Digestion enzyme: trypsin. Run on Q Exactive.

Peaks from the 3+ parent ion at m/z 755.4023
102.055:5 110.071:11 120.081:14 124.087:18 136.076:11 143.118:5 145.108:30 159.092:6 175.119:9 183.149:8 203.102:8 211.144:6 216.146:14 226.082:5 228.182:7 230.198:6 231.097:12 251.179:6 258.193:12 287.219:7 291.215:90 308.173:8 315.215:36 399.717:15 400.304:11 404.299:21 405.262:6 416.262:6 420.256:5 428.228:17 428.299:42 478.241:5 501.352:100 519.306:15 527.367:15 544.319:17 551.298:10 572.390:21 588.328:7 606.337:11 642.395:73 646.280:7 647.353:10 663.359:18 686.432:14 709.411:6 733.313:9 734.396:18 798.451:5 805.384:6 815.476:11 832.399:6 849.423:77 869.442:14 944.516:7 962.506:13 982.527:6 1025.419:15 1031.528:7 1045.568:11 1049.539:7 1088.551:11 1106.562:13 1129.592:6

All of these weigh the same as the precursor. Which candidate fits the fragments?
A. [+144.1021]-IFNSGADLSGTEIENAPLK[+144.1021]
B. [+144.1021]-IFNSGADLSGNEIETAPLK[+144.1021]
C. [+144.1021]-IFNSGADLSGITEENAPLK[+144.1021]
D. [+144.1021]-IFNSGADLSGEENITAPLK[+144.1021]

C
Matched b and y ions by option: 17 for A, 15 for B, 19 for C and 15 for D.

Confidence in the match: 0.99
Ions assigned: {"102.055": "imm E", "120.081": "imm F", "145.108": "tag ion", "183.149": "internal PL-28", "203.102": "internal TE-28", "211.144": "internal PL", "230.198": "a1", "231.097": "internal TE", "251.179": "y3^2", "258.193": "b1", "291.215": "y1", "404.299": "y2", "405.262": "b2", "501.352": "y3", "519.306": "b3", "572.390": "y4", "588.328": "b4-18", "606.337": "b4", "663.359": "b5", "686.432": "y5", "734.396": "b6", "798.451": "y6-17", "815.476": "y6", "832.399": "b7-17", "849.423": "b7", "944.516": "y7", "962.506": "b8", "1031.528": "b9-18", "1045.568": "y8", "1049.539": "b9", "1088.551": "b10-18", "1106.562": "b10"}